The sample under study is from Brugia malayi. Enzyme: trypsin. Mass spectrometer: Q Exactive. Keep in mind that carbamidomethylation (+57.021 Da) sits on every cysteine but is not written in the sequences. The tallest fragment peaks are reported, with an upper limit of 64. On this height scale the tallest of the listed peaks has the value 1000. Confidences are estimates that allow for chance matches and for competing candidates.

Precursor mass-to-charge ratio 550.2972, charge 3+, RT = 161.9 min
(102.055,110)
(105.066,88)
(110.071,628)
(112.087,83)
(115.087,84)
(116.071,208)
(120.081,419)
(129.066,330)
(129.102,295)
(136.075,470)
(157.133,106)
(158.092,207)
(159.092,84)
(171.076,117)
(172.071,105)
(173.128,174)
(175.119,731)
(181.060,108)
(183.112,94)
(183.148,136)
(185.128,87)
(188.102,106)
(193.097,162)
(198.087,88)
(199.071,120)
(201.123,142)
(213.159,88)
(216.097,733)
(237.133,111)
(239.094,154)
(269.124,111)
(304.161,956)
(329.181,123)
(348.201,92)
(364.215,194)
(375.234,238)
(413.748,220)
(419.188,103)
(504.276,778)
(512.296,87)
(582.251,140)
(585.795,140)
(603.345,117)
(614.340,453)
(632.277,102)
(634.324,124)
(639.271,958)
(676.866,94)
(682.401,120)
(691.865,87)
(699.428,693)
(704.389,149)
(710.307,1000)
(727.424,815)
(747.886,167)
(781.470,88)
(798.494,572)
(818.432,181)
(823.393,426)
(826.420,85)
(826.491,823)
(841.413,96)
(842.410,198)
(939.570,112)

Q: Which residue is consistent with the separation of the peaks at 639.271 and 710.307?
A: Taking the difference yields 71.036, in agreement with alanine (A), residue mass 71.037.

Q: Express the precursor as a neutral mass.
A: 1647.870 Da, from (m/z − 1.00728) × 3.

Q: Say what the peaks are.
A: y1 at 175.119; y2 at 304.161; y3 at 419.188; y4 at 582.251; y5 at 639.271; y6 at 710.307; y7 at 823.393; b6 at 614.340; b7 at 727.424; b7^2 at 364.215; b8 at 826.491; b8^2 at 413.748; b9 at 939.570; y1-NH3 at 158.092; b2-NH3 at 237.133; a7 at 699.428; a8 at 798.494; internal AG at 129.066; internal IA-CO at 157.133; internal IA at 185.128; internal LV at 213.159; immonium E at 102.055; immonium R-NH3 at 112.087; immonium F at 120.081; immonium Y at 136.075

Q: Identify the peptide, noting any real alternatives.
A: RPFGVGLVIAGYDER (prob. 0.99)

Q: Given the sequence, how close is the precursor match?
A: The calculated m/z comes out at 550.2984, for an error of -2.1 ppm.

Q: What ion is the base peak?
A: That peak, m/z 710.307, is y6: the last 6 residues (AGYDER), charge 1+.